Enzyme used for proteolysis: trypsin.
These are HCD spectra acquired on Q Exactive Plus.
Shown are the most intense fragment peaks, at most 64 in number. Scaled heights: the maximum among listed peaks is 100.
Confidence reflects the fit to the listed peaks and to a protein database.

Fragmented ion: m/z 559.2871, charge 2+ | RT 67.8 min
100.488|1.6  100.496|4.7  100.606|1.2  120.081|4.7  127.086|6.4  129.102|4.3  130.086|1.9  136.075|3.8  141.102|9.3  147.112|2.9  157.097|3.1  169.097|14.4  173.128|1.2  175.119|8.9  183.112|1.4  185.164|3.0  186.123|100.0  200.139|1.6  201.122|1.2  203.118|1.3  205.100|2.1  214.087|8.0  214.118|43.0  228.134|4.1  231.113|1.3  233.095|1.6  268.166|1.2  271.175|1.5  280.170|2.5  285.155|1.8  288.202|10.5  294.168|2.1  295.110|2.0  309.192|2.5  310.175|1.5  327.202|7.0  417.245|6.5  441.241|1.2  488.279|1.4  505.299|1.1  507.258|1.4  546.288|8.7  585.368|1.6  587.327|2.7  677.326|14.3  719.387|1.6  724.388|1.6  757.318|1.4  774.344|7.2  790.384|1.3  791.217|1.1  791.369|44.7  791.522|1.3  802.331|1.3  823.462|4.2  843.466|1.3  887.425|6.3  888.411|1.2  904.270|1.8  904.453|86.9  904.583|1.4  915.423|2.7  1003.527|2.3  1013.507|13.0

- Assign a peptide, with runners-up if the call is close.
  NVLNMEELR
Match confidence: near certain, 99%

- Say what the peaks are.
  175.119 → y1
288.202 → y2
417.245 → y3
546.288 → y4
677.326 → y5
791.369 → y6
904.453 → y7
1003.527 → y8
214.118 → b2
327.202 → b3
441.241 → b4
271.175 → y2-17
774.344 → y6-17
887.425 → y7-17
309.192 → b3-18
310.175 → b3-17
186.123 → a2
200.139 → internal LN-28
228.134 → internal LN